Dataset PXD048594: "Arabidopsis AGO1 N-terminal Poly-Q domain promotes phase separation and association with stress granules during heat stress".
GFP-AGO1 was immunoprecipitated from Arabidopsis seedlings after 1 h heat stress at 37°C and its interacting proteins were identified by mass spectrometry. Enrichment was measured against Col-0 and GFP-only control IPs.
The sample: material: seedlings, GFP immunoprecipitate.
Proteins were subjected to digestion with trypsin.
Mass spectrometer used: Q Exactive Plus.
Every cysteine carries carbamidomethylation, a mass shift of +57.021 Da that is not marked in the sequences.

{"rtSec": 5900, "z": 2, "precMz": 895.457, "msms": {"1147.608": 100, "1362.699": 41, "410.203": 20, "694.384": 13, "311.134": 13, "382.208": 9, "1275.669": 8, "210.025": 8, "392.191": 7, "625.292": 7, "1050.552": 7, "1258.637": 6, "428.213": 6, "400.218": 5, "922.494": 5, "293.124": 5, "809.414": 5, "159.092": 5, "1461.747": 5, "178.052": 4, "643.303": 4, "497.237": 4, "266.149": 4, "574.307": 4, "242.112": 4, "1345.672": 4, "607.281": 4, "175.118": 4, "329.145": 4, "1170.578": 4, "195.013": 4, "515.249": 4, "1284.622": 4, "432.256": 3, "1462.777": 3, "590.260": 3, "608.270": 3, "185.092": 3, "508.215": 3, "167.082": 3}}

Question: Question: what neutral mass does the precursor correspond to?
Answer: 1788.899 Da. Working: subtract the proton mass 1.00728 from the m/z, then multiply by 2.

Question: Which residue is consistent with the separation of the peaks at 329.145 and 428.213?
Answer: The peaks are 99.068 apart, matching valine (V) with residue mass 99.068.

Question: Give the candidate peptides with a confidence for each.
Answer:
1) SGPSVSQPGAIDYVSAVR (99%)

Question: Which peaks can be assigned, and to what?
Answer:
- 175.118: y1 +R
- 432.256: y4 +SAV
- 694.384: y6 +YV
- 809.414: y7 +D
- 922.494: y8 +I
- 1050.552: y10 +GA
- 1147.608: y11 +P
- 574.307: y11^2
- 1275.669: y12 +Q
- 1362.699: y13 +S
- 1461.747: y14 +V
- 242.112: b3 +SGP
- 329.145: b4 +S
- 428.213: b5 +V
- 515.249: b6 +S
- 643.303: b7 +Q
- 1258.637: y12-NH3
- 1345.672: y13-NH3
- 311.134: b4-H2O
- 410.203: b5-H2O
- 497.237: b6-H2O
- 625.292: b7-H2O
- 400.218: a5
- 167.082: int. PS-H2O
- 185.092: int. PS

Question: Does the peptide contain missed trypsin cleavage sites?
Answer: It has none.

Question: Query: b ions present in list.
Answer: b3, b4, b5, b6 and b7.

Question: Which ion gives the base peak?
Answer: m/z 1147.608 is assigned as y11, that is, the last 11 residues (PGAIDYVSAVR), charge 1+.